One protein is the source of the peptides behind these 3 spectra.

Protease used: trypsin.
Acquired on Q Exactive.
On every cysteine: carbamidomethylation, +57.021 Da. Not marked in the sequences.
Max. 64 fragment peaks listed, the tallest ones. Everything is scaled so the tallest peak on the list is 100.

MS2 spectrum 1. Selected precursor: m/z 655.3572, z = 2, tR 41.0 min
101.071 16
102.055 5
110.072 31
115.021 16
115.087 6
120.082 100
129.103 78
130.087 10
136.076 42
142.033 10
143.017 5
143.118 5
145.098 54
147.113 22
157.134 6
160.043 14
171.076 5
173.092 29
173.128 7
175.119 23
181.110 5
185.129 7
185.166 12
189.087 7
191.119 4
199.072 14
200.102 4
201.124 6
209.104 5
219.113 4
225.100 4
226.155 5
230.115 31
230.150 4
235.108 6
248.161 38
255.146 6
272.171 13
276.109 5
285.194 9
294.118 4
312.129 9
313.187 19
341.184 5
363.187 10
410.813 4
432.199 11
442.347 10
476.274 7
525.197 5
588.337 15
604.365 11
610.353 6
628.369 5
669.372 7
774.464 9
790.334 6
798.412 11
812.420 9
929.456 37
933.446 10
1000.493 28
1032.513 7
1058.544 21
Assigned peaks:
* 147.113 = y1
* 248.161 = y2
* 363.187 = y3
* 476.274 = y4
* 604.365 = y5
* 774.464 = y7
* 173.092 = b2
* 129.103 = y1-H2O
* 130.087 = y1-NH3
* 230.150 = y2-H2O
* 145.098 = a2
* 120.082 = immonium F
Peptide: TAFDTGIKLDTK
Probability: 0.99
Next best: none

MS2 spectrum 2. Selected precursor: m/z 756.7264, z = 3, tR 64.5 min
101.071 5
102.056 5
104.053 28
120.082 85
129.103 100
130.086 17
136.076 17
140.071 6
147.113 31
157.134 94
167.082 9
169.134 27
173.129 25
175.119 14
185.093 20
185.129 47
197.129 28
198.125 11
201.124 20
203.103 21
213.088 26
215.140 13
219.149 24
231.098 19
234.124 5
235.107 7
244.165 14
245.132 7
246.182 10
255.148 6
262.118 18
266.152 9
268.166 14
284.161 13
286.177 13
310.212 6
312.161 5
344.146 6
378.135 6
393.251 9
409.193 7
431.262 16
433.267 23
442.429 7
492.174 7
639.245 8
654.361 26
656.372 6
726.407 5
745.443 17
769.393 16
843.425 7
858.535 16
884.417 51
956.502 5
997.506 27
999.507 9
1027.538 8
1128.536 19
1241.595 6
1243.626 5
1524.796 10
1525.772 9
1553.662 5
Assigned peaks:
* 147.113 = y1
* 246.182 = y2
* 393.251 = y3
* 197.129 = y3++
* 654.361 = y5
* 769.393 = y6
* 884.417 = y7
* 997.506 = y8
* 1128.536 = y9
* 185.129 = b2
* 286.177 = b3
* 1027.538 = b11
* 129.103 = y1-H2O
* 130.086 = y1-NH3
* 268.166 = b3-H2O
* 157.134 = a2
* 167.082 = int. PS-H2O
* 185.093 = int. PS
* 203.103 = int. TE-CO
* 213.088 = int. TE-H2O
* 215.140 = int. LT
* 231.098 = int. TE
* 234.124 = int. FN-CO
* 245.132 = int. LM
* 262.118 = int. FN
* 266.152 = int. PSV-H2O
* 284.161 = int. PSV
* 344.146 = int. IDD
* 492.174 = int. DDFN
* 102.056 = immonium E
* 104.053 = immonium M
* 120.082 = immonium F
Peptide: ALTEGGSKPSVLMIDDFNFVK
Probability: 0.99
Next best: none

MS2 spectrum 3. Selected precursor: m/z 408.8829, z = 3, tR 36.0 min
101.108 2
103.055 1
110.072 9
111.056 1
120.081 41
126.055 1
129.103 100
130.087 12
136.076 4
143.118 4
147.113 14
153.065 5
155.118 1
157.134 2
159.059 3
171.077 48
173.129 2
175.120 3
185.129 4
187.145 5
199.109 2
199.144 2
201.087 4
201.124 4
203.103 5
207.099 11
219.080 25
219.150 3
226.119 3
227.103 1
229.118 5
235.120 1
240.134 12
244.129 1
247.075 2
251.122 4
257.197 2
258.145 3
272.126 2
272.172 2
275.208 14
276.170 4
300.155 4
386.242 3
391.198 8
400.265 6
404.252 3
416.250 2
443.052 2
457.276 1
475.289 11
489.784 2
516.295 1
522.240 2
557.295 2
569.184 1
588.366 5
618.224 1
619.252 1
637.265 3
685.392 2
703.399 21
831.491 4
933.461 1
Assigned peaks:
* 147.113 = y1
* 275.208 = y2
* 404.252 = y3
* 475.289 = y4
* 588.366 = y5
* 703.399 = y6
* 831.491 = y7
* 416.250 = y7++
* 489.784 = y8++
* 247.075 = b2
* 522.240 = b4
* 637.265 = b5
* 129.103 = y1-H2O
* 130.087 = y1-NH3
* 257.197 = y2-H2O
* 386.242 = y3-H2O
* 457.276 = y4-H2O
* 685.392 = y6-H2O
* 619.252 = b5-H2O
* 219.080 = a2
* 300.155 = int. DLA
* 391.198 = int. FKD
* 101.108 = immonium K
* 120.081 = immonium F
Peptide: DMFKDLAEKK
Probability: 0.99
Next best: none

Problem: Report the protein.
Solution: Uncharacterized protein (FUT82_09835, A0A0B7GVI6, Treponema phagedenis).

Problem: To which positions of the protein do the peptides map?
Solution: DMFKDLAEKK (75-84), ALTEGGSKPSVLMIDDFNFVK (121-141), TAFDTGIKLDTK (209-220).

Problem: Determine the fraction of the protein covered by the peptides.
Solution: 43 of the 227 residues, or 19%.